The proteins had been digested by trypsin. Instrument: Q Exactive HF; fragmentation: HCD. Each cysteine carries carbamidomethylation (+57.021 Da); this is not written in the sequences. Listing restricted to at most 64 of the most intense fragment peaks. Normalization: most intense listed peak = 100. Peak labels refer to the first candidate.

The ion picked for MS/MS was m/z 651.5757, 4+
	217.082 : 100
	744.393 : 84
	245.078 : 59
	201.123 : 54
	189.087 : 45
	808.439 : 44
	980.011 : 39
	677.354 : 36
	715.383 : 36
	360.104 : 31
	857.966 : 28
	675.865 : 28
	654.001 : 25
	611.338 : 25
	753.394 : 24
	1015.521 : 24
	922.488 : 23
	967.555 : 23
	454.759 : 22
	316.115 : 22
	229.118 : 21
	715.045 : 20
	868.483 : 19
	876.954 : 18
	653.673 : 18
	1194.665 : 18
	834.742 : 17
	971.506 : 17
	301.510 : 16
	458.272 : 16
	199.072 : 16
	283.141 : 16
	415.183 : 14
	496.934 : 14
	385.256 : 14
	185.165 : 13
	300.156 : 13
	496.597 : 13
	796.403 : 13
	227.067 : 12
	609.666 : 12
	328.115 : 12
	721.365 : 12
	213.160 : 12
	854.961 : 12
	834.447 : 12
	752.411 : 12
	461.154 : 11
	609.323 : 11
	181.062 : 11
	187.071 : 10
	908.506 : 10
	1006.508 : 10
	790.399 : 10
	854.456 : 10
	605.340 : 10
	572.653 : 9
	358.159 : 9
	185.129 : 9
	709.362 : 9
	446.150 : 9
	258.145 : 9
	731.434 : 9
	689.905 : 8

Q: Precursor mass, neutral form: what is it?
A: From (m/z − 1.00728) × 4 we get 2602.274 Da.

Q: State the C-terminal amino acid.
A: Arginine, R.

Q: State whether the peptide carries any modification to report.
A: No, there is none to report.

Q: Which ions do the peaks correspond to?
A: 458.272 [y4], 605.340 [y5 +F], 752.411 [y6 +F], 908.506 [y7 +R], 454.759 [y7²⁺], 611.338 [y10²⁺ +VVD], 675.865 [y11²⁺ +E], 744.393 [y12²⁺ +H], 496.597 [y12³⁺], 808.439 [y13²⁺ +K], 857.966 [y14²⁺ +V], 922.488 [y15²⁺ +E], 980.011 [y16²⁺ +D], 653.673 [y16³⁺], 1015.521 [y17²⁺ +A], 677.354 [y17³⁺], 715.045 [y18³⁺ +L], 753.394 [y19³⁺ +D], 796.403 [y20³⁺ +E], 834.742 [y21³⁺ +D], 217.082 [b2 +TD], 461.154 [b4 +ED], 1006.508 [y8-NH3], 971.506 [y16-NH3²⁺], 199.072 [b2-H2O], 328.115 [b3-H2O], 189.087 [a2], 185.129 [int LA], 187.071 [int AD], 201.123 [int DL-CO], 227.067 [int DE-H2O], 229.118 [int DL], 245.078 [int DE], 300.156 [int DLA], 316.115 [int ADE], 358.159 [int EDL], 360.104 [int DED], 415.183 [int DLAD], 496.934 [y12³⁺+i], 715.383 [y18³⁺+i]

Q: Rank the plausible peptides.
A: TDEDLADEVKHEVVDRFFPVSR (0.99)

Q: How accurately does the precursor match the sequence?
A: Theoretical m/z = 651.5739, thus error = +2.8 ppm.

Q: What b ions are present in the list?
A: b2 and b4.